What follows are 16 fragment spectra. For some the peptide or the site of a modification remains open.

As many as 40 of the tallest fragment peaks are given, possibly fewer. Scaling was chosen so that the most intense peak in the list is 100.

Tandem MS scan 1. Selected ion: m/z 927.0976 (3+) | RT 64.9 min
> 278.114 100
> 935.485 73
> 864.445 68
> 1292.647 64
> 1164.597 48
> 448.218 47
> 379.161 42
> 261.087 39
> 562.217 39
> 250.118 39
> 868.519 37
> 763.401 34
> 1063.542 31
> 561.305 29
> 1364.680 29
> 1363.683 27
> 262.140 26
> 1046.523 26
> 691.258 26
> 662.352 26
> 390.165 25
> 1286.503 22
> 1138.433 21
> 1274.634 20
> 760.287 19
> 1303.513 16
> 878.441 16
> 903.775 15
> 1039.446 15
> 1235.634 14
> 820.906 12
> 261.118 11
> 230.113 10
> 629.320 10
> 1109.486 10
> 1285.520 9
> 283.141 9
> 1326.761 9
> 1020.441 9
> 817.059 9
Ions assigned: nothing assigned
Proposed peptide: no reliable match

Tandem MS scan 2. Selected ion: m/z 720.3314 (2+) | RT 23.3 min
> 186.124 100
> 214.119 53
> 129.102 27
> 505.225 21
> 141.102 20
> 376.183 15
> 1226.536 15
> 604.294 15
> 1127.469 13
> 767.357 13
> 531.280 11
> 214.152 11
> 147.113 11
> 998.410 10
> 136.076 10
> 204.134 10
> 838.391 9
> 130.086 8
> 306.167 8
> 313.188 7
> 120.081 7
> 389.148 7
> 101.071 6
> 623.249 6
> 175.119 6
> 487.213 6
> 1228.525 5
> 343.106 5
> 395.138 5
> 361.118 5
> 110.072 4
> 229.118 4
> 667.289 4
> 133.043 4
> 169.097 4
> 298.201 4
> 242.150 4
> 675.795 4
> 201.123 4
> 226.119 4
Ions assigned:
mz,ion
186.124,a2
214.119,b2
129.102,y1-18
505.225,y5
376.183,y4
1226.536,y11
604.294,y6
1127.469,y10
767.357,y7
147.113,y1
136.076,imm Y
204.134,y2
838.391,y8
130.086,y1-17
313.188,b3
389.148,int. VEC(+57.02)
487.213,y5-18
343.106,int. EC(+57.02)A-18
395.138,int. C(+57.02)AY
361.118,int. EC(+57.02)A
229.118,int. VE
133.043,imm C(cam)
201.123,int. VE-28
Proposed peptide: (+57.02)-GVVEC(+57.02)AYVEGDGK
Confidence in the match: 70%
Alternative assignments: n/a

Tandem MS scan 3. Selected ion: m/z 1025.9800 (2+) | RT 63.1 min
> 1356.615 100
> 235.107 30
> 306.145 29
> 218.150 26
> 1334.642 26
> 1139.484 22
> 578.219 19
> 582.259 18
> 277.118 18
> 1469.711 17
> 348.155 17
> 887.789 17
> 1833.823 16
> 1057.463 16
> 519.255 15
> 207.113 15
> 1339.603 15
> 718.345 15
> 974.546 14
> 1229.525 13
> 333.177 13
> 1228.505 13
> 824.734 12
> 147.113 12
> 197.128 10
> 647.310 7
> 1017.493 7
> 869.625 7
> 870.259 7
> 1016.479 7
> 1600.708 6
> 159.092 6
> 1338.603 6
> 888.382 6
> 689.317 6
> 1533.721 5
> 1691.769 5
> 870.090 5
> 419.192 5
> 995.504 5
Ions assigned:
mz,ion
1356.615,y11
235.107,b2
306.145,b3
218.150,y2
582.259,b5
277.118,int. FE
1469.711,y12
348.155,int. AFE
1833.823,b15
1057.463,b9
519.255,y4
207.113,a2
1339.603,y11-17
718.345,y6
333.177,y3
147.113,y1
647.310,y5
159.092,imm W
1338.603,y11-18
419.192,int. AAFE
Proposed peptide: YAAFEIPQDIYAQWDAK with a sodium ion in place of a proton (+21.982 Da); the site is not settled
Confidence in the match: 90%
Alternative assignments: n/a

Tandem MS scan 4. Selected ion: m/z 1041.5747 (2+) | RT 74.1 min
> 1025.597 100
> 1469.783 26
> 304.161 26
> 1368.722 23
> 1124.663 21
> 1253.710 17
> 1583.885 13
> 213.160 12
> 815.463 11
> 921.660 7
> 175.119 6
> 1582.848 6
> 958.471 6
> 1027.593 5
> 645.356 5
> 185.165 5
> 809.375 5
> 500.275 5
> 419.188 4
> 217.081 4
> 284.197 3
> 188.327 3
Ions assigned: nothing assigned
Proposed peptide: unassigned

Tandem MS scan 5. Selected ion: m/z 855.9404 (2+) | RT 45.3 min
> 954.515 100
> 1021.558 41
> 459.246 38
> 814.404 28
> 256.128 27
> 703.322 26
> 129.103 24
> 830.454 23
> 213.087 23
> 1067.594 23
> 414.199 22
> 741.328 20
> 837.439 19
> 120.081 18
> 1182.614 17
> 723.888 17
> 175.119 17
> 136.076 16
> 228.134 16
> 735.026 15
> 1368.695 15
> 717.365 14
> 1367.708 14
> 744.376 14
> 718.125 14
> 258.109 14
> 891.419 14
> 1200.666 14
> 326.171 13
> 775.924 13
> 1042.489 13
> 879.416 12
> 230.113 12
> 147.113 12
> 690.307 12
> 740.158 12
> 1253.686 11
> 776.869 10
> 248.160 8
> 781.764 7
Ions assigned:
mz,ion
1021.558,y9
256.128,b2
129.103,y1-18
414.199,b4
120.081,imm F
136.076,imm Y
228.134,a2
147.113,y1
690.307,b6
248.160,y2
Proposed peptide: (+57.02)-TPASFEPSIDYVVTK
Confidence in the match: 40%
Alternative assignments: n/a

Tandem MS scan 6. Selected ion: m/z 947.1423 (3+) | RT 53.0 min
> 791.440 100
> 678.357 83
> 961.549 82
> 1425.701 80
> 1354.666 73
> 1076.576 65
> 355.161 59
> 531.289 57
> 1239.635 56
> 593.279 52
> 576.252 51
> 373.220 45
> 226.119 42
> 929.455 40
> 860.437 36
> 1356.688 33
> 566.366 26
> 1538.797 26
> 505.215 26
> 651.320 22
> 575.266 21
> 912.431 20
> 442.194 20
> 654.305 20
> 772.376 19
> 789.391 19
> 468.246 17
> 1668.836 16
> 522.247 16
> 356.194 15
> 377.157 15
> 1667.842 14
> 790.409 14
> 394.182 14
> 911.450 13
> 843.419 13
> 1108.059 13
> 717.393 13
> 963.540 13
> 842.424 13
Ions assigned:
mz,ion
791.440,y7
678.357,y6
961.549,y9
1425.701,y13
1354.666,y12
1076.576,y10
355.161,int. PQE
531.289,y5
1239.635,y11
373.220,y3
226.119,int. PQ
929.455,b9-18
860.437,b8
1538.797,y14
651.320,b12^2
575.266,b5-18
442.194,int. SPQE
789.391,b7
468.246,int. PQEL
1668.836,y15 isotope
356.194,y3-17
1667.842,y15
842.424,b8-18
Proposed peptide: QDQKAPVASPQELADYDGIIFGTPTR plus a sodium ion in place of a proton (+21.982 Da), site not determined
Confidence in the match: 90%
Alternative assignments: n/a

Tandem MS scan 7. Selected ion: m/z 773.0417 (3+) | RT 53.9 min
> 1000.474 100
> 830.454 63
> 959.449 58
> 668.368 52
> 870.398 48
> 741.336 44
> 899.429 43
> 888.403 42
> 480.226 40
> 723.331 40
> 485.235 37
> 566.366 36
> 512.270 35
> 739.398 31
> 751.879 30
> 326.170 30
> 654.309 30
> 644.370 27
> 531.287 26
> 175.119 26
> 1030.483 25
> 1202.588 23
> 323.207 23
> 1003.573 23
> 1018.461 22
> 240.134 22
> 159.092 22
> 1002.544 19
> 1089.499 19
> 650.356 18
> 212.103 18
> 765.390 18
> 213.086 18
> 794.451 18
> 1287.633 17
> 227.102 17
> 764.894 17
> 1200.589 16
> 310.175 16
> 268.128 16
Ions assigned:
mz,ion
1000.474,y9
959.449,b9
668.368,y6
870.398,b8-18
741.336,b7
899.429,y8
888.403,b8
723.331,b7-18
512.270,y4
739.398,y7
326.170,y6-17^2
654.309,b6
1030.483,b10
650.356,y6-18
213.086,int. PD
1287.633,y12
1200.589,y11
310.175,y2
Proposed peptide: (+57.02)-VPDGLDSFAASSITC(+57.02)AGVTTYK
Confidence in the match: 55%
Alternative assignments: VPD(+57.02)GLDSFAASSITC(+57.02)AGVTTYK (confidence 5%); VPDGLD(+57.02)SFAASSITC(+57.02)AGVTTYK (confidence 5%)
These differ only in where the modification sits.

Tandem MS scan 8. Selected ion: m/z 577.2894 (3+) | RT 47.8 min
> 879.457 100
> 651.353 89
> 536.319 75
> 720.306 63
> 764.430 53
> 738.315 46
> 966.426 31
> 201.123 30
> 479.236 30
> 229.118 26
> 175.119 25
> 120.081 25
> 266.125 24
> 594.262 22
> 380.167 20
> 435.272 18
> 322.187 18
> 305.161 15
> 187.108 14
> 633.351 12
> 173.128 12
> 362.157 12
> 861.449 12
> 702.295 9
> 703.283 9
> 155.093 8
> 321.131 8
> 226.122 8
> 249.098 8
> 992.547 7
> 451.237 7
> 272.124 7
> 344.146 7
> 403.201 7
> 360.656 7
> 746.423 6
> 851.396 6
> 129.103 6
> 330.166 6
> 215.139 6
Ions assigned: nothing assigned
Proposed peptide: no confident match

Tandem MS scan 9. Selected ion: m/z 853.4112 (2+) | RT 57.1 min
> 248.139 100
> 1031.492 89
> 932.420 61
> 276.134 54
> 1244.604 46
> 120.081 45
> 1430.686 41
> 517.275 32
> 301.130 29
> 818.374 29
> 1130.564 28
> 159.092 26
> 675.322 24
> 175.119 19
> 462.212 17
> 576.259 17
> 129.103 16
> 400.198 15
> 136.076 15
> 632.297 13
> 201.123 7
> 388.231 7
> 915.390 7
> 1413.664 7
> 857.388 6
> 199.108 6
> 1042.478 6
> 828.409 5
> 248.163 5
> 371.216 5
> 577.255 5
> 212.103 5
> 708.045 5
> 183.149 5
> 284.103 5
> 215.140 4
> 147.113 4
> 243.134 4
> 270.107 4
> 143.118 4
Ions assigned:
mz,ion
248.139,a2
1031.492,y9
932.420,y8
276.134,b2
1244.604,y11
120.081,imm F
1430.686,y12
517.275,y5
301.130,int. WN
818.374,y7
1130.564,y10
159.092,imm W
675.322,b5
175.119,y1
462.212,b3
576.259,b4
400.198,int. WNV
632.297,y6
388.231,y4
915.390,y8-17
1413.664,y12-17
Proposed peptide: (+57.02)-AFWNVVNWDEAAAR
Confidence in the match: 70%
Alternative assignments: n/a

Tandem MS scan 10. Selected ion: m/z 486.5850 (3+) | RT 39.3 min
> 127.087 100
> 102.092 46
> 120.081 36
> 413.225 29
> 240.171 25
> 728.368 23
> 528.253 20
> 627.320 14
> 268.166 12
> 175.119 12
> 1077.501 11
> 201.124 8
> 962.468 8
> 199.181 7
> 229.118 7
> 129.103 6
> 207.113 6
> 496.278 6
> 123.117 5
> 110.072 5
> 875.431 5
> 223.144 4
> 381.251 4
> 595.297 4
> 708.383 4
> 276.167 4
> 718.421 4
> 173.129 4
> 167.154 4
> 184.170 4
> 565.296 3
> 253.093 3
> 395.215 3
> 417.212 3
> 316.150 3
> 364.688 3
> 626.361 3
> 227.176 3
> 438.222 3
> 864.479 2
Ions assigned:
mz,ion
127.087,a1
120.081,imm F
413.225,y3
240.171,a2
728.368,y6
528.253,y4
627.320,y5
268.166,b2
175.119,y1
1077.501,y9
201.124,int. TV
962.468,y8
199.181,int. LL-28
229.118,int. LD
207.113,y3^2
496.278,b4
110.072,imm H
875.431,y7
381.251,b3
276.167,y2
173.129,int. TV-28
565.296,b5-18
253.093,int. DH
395.215,y3-18
316.150,int. LDS
364.688,y6^2
227.176,int. LL
438.222,y7^2
Proposed peptide: (+57.02)-PLLDSFTVDHTR
Confidence in the match: 70%
Alternative assignments: n/a

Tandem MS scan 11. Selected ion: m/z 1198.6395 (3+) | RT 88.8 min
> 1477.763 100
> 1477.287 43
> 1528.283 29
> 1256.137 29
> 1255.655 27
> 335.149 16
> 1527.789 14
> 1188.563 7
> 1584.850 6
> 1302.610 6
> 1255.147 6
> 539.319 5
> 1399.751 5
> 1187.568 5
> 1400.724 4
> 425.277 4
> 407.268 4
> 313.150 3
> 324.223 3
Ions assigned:
mz,ion
1528.283,y28^2 isotope
1255.655,y23^2 isotope
335.149,y2
1527.789,y28^2
1255.147,y23^2
539.319,b5
1399.751,y13
425.277,int. PLLT
313.150,b3
Proposed peptide: TNPLLTPFSLPPFSAIRPEDIVPAVQSALADC(+57.02)R isolated at M+1
Confidence in the match: 55%
Alternative assignments: TNPLLTPFSLPPFSAIRPEDIVPAVQ(+0.98)SALADC(+57.02)R (confidence 5%)
The extra dalton could be deamidation or an isotope peak.

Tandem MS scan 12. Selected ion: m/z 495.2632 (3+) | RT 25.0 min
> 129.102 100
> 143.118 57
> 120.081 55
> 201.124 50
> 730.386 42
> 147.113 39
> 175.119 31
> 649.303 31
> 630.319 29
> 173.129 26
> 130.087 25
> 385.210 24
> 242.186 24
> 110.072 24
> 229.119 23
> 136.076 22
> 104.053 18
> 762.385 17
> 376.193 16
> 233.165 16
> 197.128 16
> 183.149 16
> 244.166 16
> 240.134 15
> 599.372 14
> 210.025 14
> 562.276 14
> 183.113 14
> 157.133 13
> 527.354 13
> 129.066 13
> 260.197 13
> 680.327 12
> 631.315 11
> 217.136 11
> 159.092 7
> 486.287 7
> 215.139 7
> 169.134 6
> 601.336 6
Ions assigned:
mz,ion
129.102,y1-18
143.118,a1
201.124,y2-17
147.113,y1
630.319,y6
130.087,y1-17
385.210,b3
242.186,a2
110.072,imm H
Proposed peptide: (+57.02)-LVDIEQVSSTHAK
Confidence in the match: 35%
Alternative assignments: SISTAYLQWSSLK (confidence 5%)
Different peptides fit this precursor.

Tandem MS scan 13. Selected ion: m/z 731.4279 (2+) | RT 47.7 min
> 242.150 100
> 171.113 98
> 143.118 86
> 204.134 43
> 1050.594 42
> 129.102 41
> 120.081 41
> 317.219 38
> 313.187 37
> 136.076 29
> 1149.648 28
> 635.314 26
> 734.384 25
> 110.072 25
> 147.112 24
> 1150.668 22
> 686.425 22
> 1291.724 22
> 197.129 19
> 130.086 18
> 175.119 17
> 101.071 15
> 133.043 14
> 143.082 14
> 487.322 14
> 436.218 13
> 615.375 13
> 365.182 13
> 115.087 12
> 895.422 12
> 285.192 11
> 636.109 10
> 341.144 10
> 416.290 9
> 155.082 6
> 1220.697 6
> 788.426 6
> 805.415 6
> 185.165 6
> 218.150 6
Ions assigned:
mz,ion
242.150,b3
171.113,b2
143.118,a2
204.134,y2
1050.594,y11
129.102,y1-18
317.219,y3
313.187,b4
1149.648,y12
147.112,y1
686.425,y7
1291.724,y14
130.086,y1-17
101.071,imm Q
143.082,int. AA
487.322,y5
615.375,y6
365.182,int. N(-17.03)GPI
115.087,int. AA-28
285.192,a4
416.290,y4
155.082,int. GP
1220.697,y13
Proposed peptide: AVAAVN(-17.03)GPIAQAVLGK
Confidence in the match: 70%
Alternative assignments: n/a

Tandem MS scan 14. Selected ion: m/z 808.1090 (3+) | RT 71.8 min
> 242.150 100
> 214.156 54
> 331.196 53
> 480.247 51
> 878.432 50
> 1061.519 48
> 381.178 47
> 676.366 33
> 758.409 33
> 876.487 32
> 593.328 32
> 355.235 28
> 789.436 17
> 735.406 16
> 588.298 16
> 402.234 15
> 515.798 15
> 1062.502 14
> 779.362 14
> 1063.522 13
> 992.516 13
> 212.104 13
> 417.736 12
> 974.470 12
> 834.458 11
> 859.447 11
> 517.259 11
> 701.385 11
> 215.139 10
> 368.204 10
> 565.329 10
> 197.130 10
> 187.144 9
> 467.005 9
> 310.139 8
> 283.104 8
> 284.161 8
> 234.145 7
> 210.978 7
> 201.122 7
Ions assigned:
mz,ion
242.150,b2
214.156,a2
331.196,y3
480.247,int. PPDAV
1061.519,y11
381.178,int. PPDA
593.328,int. PPDAVL
355.235,b3
735.406,b7
588.298,y6
402.234,y4
974.470,y10
834.458,b8
859.447,y9
517.259,y5
701.385,y7
215.139,int. LT
197.130,int. LT-18
187.144,int. LT-28
310.139,int. PPD
234.145,y2
201.122,int. TV
Proposed peptide: (+57.02)-IALPPDAVLTVTLSDASLADAPSK
Confidence in the match: 70%
Alternative assignments: n/a

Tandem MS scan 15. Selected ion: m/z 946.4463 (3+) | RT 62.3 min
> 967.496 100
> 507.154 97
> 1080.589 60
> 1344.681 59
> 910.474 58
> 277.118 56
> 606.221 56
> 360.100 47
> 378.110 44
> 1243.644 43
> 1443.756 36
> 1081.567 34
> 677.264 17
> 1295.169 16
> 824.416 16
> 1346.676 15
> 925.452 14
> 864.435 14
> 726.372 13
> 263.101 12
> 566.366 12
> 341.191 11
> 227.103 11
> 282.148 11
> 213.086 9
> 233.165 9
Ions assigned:
mz,ion
967.496,y10
507.154,b4
1080.589,y11
1344.681,y13
910.474,y9
277.118,int. FE
606.221,b5
360.100,b3-18
378.110,b3
1243.644,y12
1443.756,y14
677.264,b6
263.101,int. FD
341.191,y3
Proposed peptide: C(+39.99)SFEVAAFDQGAQVTYLGPSGSQIGHK
Confidence in the match: 40%
Alternative assignments: n/a

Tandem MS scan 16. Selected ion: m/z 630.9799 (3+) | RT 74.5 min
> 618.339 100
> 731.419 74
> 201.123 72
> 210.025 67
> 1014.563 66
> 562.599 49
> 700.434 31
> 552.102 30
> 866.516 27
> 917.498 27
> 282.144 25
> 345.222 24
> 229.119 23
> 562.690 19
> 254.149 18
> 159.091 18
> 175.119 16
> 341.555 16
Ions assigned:
mz,ion
618.339,y5
731.419,y6
201.123,int. LS
1014.563,y8
917.498,y7
345.222,y3
159.091,imm W
175.119,y1
Proposed peptide: ADQSPFETPWLSWIGR isolated at M+1
Confidence in the match: 90%
Alternative assignments: n/a
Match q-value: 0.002
Order not fixed by the main ion series: A1-T8, S12-W13, I14-G15

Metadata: Proteins were digested with trypsin. MS2 spectra: HCD, acquired on Q Exactive HF.